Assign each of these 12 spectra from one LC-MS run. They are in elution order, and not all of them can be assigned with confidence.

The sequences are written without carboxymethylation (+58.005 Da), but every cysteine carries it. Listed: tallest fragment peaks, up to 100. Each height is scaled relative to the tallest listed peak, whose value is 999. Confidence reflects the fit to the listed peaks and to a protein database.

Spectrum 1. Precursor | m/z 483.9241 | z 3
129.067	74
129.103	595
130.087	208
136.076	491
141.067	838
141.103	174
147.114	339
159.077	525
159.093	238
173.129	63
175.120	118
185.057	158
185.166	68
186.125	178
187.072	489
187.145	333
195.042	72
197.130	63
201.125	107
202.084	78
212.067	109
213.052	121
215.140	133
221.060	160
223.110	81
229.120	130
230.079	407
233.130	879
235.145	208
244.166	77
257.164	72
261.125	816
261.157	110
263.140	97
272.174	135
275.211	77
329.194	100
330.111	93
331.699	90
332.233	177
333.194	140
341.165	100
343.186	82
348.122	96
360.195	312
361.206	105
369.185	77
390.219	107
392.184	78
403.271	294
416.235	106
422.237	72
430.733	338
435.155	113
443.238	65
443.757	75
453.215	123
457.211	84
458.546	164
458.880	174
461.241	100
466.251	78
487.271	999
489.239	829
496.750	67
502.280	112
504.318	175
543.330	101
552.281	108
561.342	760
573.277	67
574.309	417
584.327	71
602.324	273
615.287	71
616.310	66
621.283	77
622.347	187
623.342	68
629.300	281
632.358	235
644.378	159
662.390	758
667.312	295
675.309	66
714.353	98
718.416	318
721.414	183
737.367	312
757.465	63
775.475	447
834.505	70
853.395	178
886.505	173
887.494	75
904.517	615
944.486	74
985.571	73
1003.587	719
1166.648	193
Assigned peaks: 129.103 y1-H2O+ | 130.087 y1-NH3+ | 136.076 imm Y | 147.114 y1+ | 159.077 a2+ | 187.072 b2+ | 257.164 int(AGK) | 275.211 y2+ | 331.699 y7++ | 332.233 y3+ | 360.195 int(PYV) | 392.184 int(YVE) | 403.271 y4+ | 443.757 y9-H2O++ | 489.239 int(PYVE) | 504.318 y5+ | 543.330 y6-H2O+ | 561.342 y6+ | 602.324 int(PYVEI) | 632.358 y12++ | 644.378 y7-H2O+ | 662.390 y7+ | 675.309 b6+ | 757.465 y8-H2O+ | 775.475 y8+ | 886.505 y9-H2O+ | 887.494 y9-NH3+ | 904.517 y9+ | 985.571 y10-H2O+ | 1003.587 y10+ | 1166.648 y11+
Call: ADPYVEITGTAGKK [secure, 99%]
Species: Mus musculus

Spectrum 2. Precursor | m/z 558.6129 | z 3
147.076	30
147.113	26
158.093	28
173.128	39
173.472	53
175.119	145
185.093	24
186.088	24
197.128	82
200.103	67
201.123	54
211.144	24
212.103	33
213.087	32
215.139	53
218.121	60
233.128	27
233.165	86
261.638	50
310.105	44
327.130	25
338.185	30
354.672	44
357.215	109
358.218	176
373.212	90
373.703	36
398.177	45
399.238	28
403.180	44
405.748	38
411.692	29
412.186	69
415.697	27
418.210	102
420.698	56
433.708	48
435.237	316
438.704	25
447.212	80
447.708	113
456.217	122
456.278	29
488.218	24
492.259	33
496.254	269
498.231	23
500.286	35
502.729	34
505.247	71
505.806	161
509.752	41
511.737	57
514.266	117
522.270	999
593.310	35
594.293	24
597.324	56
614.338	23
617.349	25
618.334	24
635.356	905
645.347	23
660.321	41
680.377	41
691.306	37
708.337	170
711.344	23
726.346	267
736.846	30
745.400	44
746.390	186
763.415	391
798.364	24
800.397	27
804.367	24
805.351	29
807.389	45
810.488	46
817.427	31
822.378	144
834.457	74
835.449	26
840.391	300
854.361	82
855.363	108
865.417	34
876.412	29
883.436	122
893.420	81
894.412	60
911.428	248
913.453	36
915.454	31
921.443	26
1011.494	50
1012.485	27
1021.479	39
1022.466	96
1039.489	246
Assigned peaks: 158.093 y1-NH3+ | 173.128 int(IS-CO) | 175.119 y1+ | 185.093 int(SP) | 186.088 int(NA) | 200.103 int(AQ) | 201.123 int(IS) | 213.087 int(DP) | 215.139 a2+ | 218.121 y3++ | 261.638 y4++ | 327.130 int(PDN) | 338.185 y2+ | 354.672 b6-H2O++ | 399.238 b3+ | 411.692 b7-H2O++ | 412.186 b7-NH3++ | 418.210 y3-NH3+ | 420.698 b7++ | 435.237 y3+ | 447.212 b8-H2O++ | 447.708 b8-NH3++ | 456.217 b8++ | 496.254 b4-H2O+ | 505.247 y4-NH3+ | 511.737 b9-NH3++ | 514.266 b4+ | 522.270 y4+ | 593.310 b5-H2O+ | 594.293 b5-NH3+ | 617.349 y5-H2O+ | 618.334 y5-NH3+ | 635.356 y5+ | 660.321 b12-NH3++ | 708.337 b6-H2O+ | 726.346 b6+ | 745.400 y6-H2O+ | 746.390 y6-NH3+ | 763.415 y6+ | 817.427 y7-NH3+ | 822.378 b7-H2O+ | 834.457 y7+ | 840.391 b7+ | 883.436 a8+ | 893.420 b8-H2O+ | 911.428 b8+ | 1011.494 a9+ | 1021.479 b9-H2O+ | 1022.466 b9-NH3+ | 1039.489 b9+
Call: ELRDPDNAQISPYR [secure, 99%]
Species: Mus musculus

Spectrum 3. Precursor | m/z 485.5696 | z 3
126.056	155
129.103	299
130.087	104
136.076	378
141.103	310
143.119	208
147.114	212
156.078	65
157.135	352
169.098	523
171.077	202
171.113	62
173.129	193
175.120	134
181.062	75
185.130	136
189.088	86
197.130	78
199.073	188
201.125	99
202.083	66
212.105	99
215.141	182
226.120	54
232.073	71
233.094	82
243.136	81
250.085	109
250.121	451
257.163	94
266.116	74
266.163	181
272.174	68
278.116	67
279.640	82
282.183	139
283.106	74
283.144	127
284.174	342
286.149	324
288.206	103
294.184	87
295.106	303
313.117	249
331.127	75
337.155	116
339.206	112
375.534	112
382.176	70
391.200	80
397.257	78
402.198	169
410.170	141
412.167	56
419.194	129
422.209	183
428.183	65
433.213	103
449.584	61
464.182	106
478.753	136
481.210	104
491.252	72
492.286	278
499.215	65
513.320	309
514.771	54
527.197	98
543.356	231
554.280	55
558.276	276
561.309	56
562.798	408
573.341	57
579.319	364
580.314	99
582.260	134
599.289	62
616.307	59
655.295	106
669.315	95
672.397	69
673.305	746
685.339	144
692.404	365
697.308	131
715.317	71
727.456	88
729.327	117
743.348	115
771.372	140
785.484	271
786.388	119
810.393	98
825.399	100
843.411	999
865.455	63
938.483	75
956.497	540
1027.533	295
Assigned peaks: 129.103 y1-H2O+ | 130.087 y1-NH3+ | 147.114 y1+ | 189.088 a2+ | 199.073 b2-H2O+ | 266.163 y2-H2O+ | 279.640 y4++ | 282.183 int(PAL) | 283.144 int(NPA) | 284.174 y2+ | 313.117 b3-H2O+ | 331.127 b3+ | 337.155 y5++ | 339.206 int(PALG) | 375.534 y10+++ | 397.257 y3+ | 410.170 b4-H2O+ | 412.167 int(CLH) | 422.209 y7++ | 428.183 b4+ | 478.753 y8++ | 481.210 b5-H2O+ | 499.215 b5+ | 527.197 int(DCLH) | 554.280 y10-NH3++ | 558.276 y4+ | 562.798 y10++ | 655.295 y5-H2O+ | 673.305 y5+ | 786.388 y6+ | 825.399 y7-H2O+ | 843.411 y7+ | 938.483 y8-H2O+ | 956.497 y8+ | 1027.533 y9+
Call: ESNPALGIDCLHK [secure, 99%]
Species: Mus musculus

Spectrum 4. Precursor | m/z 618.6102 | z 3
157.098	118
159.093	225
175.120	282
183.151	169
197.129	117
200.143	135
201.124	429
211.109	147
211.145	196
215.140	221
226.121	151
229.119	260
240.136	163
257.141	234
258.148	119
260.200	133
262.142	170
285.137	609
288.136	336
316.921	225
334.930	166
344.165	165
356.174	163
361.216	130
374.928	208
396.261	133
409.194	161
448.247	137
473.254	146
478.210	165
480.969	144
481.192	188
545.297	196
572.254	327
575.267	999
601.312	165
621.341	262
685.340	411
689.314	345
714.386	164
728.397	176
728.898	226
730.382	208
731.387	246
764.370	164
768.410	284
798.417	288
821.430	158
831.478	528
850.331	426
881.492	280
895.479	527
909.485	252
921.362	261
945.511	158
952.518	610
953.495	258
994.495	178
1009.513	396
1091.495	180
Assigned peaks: 157.098 a2+ | 175.120 y1+ | 240.136 int(PAA) | 258.148 int(TVG) | 288.136 y5++ | 478.210 y4+ | 575.267 y5+ | 689.314 y6+ | 730.382 b7-H2O+ | 850.331 y7+ | 921.362 y8+
Call: SPYTVTVGQACNPAACR [probable, 90%]
Species: Mus musculus

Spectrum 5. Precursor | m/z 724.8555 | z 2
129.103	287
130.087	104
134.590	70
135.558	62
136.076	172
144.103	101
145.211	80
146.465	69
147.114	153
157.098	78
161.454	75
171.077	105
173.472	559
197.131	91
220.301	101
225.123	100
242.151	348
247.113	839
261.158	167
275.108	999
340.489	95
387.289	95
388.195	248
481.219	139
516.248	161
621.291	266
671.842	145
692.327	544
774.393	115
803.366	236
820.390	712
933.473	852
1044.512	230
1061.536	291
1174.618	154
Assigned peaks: 129.103 y1-H2O+ | 130.087 y1-NH3+ | 147.114 y1+ | 242.151 int(LQ) | 247.113 a2+ | 261.158 y2+ | 275.108 b2+ | 388.195 b3+ | 516.248 b4+ | 621.291 y6+ | 692.327 y7+ | 803.366 y8-NH3+ | 820.390 y8+ | 933.473 y9+ | 1044.512 y10-NH3+ | 1061.536 y10+ | 1174.618 y11+
Call: CLLQIQASSGENK [secure, 99%]
Species: Mus musculus

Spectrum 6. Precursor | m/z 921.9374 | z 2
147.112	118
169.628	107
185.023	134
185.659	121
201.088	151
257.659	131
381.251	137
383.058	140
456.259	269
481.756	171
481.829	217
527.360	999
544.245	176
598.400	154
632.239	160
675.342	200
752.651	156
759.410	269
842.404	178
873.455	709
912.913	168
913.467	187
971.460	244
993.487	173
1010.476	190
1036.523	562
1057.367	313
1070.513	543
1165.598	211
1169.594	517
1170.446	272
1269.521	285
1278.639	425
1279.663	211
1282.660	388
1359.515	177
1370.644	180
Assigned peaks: 147.112 y1+ | 381.251 int(PGLL) | 527.360 y5+ | 598.400 y6+ | 759.410 y7+ | 873.455 y8+ | 1036.523 y9+ | 1278.639 y11+
Call: SSYGGLNQYNCAPGLLK [probable, 90%]
Species: Mus musculus

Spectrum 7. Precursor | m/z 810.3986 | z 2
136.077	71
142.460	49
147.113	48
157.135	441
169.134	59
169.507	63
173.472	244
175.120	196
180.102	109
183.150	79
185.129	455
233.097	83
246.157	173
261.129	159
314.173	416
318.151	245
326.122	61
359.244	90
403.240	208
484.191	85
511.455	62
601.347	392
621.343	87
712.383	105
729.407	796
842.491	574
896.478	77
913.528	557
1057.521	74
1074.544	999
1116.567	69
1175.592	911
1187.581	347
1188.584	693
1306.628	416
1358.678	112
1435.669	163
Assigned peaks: 157.135 a2+ | 175.120 y1+ | 185.129 b2+ | 233.097 int(MT) | 246.157 y2+ | 314.173 b3+ | 359.244 y3+ | 601.347 y5+ | 712.383 y6-NH3+ | 729.407 y6+ | 842.491 y7+ | 913.528 y8+ | 1057.521 y9-NH3+ | 1074.544 y9+ | 1175.592 y10+ | 1306.628 y11+ | 1435.669 y12+
Call: ALEMTCAIQNQLAR [secure, 99%]

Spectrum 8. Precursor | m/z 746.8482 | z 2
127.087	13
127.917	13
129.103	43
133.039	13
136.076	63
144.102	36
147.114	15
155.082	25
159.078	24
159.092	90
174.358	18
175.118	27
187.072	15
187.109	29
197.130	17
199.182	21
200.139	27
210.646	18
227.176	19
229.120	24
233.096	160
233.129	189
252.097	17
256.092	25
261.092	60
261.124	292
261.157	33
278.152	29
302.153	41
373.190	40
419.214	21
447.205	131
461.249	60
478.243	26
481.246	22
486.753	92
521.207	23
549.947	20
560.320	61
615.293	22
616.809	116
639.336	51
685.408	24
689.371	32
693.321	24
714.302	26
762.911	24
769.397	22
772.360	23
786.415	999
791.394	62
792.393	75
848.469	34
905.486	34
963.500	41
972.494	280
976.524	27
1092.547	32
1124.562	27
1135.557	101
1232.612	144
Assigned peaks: 136.076 imm Y | 159.078 int(GT) | 159.092 imm W | 175.118 y1+ | 197.130 int(VP) | 229.120 int(EV) | 233.096 a2+ | 233.129 int(PY-CO) | 261.092 b2+ | 261.124 int(PY) | 447.205 int(PYW) | 461.249 y4+ | 486.753 y8++ | 521.207 b4+ | 560.320 y5+ | 616.809 y10++ | 786.415 y7+ | 972.494 y8+ | 1135.557 y9+ | 1232.612 y10+
Call: CVPYWPEVGTQR [secure, 99%]
Species: Mus musculus

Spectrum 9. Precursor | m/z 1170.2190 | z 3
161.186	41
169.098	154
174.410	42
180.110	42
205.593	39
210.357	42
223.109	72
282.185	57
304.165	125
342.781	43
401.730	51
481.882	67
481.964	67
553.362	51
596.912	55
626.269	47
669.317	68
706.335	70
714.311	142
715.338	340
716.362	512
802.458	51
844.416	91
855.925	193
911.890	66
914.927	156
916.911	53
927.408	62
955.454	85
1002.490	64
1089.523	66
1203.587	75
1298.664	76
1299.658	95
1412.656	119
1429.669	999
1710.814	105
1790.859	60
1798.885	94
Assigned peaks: 169.098 b2-H2O+ | 282.185 int(PAI) | 304.165 y2+ | 706.335 y13-H2O++ | 715.338 y13++ | 716.362 y6+ | 844.416 y7+ | 855.925 y16++ | 955.454 b9+ | 1002.490 y9+ | 1089.523 y10+ | 1203.587 y11+ | 1412.656 y13-NH3+ | 1429.669 y13+ | 1710.814 y16+
Call: VSSPEPATWSIGGAASGDGAPAIPENSSAQPSLDER [uncertain, 60%]

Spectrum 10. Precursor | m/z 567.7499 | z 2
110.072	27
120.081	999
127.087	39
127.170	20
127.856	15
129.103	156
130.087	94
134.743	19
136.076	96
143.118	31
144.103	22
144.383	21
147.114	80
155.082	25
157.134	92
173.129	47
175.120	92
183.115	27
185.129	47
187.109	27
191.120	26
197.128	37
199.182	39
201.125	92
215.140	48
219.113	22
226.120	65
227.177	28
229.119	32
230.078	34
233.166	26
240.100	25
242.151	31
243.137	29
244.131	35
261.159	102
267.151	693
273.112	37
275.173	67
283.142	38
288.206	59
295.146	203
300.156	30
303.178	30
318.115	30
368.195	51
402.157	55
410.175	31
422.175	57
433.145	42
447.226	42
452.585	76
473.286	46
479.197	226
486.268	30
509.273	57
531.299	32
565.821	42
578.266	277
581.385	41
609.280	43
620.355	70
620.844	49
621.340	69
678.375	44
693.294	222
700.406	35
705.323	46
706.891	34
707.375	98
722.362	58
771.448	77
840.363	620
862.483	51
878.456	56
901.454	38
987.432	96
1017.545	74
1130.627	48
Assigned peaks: 120.081 imm F | 129.103 y1-H2O+ | 130.087 y1-NH3+ | 147.114 y1+ | 240.100 y4++ | 244.131 y2-NH3+ | 261.159 y2+ | 267.151 a2+ | 295.146 b2+ | 318.115 int(VGC) | 410.175 int(FFD) | 422.175 y3+ | 433.145 int(DVGC) | 479.197 y4+ | 578.266 y5+ | 693.294 y6+ | 840.363 y7+ | 987.432 y8+
Call: FFFDVGCNK [secure, 99%]
Species: Mus musculus

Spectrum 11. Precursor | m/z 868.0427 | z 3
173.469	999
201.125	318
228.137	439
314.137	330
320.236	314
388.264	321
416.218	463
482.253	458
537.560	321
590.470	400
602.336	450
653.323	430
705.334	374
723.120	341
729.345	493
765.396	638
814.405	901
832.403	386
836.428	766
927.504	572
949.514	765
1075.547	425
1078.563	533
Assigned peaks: 602.336 y5+ | 765.396 y6+ | 836.428 y7+ | 949.514 y8+ | 1078.563 y9+
Call: EEFASTCPDDEEIELAYEQVAR [uncertain, 60%]

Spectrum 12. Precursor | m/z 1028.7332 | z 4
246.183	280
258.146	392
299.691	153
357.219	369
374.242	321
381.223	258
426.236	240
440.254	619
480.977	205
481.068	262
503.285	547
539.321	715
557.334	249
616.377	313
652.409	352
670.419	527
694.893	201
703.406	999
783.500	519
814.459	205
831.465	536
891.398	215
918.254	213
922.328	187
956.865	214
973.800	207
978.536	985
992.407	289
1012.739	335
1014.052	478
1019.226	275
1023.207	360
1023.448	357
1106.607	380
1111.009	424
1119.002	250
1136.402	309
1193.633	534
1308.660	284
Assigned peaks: 246.183 y2+ | 258.146 b3+ | 357.219 b4+ | 374.242 y3+ | 426.236 b5-H2O+ | 503.285 y4+ | 539.321 b6-H2O+ | 557.334 b6+ | 616.377 y5+ | 652.409 b7-H2O+ | 670.419 b7+ | 703.406 y6+ | 783.500 b8+ | 831.465 y7+ | 978.536 y8+ | 1106.607 y9+ | 1193.633 y10+
Call: SGLVSIIIGAEDEDFENELEANSEDQNSQFQSLEQVK [probable, 90%]
Species: Mus musculus

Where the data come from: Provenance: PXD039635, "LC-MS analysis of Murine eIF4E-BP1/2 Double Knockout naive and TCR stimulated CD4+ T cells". organism=Mus musculus. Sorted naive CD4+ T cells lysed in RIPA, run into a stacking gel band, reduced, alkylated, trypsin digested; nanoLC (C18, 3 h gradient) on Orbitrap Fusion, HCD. The sample: material: CD4+ T cells. The proteins had been digested by trypsin. Instrument used: Orbitrap Fusion.